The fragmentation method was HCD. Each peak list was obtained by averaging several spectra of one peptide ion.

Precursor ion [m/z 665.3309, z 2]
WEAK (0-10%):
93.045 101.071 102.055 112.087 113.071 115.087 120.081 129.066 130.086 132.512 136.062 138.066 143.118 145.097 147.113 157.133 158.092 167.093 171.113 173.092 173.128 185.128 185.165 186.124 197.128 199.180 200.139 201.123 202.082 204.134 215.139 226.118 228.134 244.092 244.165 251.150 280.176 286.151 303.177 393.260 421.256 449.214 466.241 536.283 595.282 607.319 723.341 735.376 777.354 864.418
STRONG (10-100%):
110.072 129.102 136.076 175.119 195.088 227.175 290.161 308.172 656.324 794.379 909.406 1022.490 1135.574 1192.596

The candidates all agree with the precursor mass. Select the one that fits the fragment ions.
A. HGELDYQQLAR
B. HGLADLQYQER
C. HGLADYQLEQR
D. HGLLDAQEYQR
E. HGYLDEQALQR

Pick D, HGLLDAQEYQR. Matches among the b and y ions: 5 for A, 10 for B, 7 for C, 17 for D and 6 for E.

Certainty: 99%
Fragment ions: 175.119 = y1+, 303.177 = y2+, 466.241 = y3+, 595.282 = y4+, 723.341 = y5+, 794.379 = y6+, 909.406 = y7+, 1022.490 = y8+, 1135.574 = y9+, 1192.596 = y10+, 195.088 = b2+, 308.172 = b3+, 421.256 = b4+, 536.283 = b5+, 607.319 = b6+, 735.376 = b7+, 864.418 = b8+, 158.092 = y1-NH3+, 286.151 = y2-NH3+, 449.214 = y3-NH3+, 777.354 = y6-NH3+, 290.161 = b3-H2O+, 167.093 = a2+, 280.176 = a3+, 393.260 = a4+, 656.324 = precursor-H2O++, 143.118 = int. GL-CO, 171.113 = int. GL, 199.180 = int. LL-CO, 227.175 = int. LL, 101.071 = Imm-Q, 102.055 = Imm-E, 110.072 = Imm-H, 112.087 = Imm-R-NH3, 136.076 = Imm-Y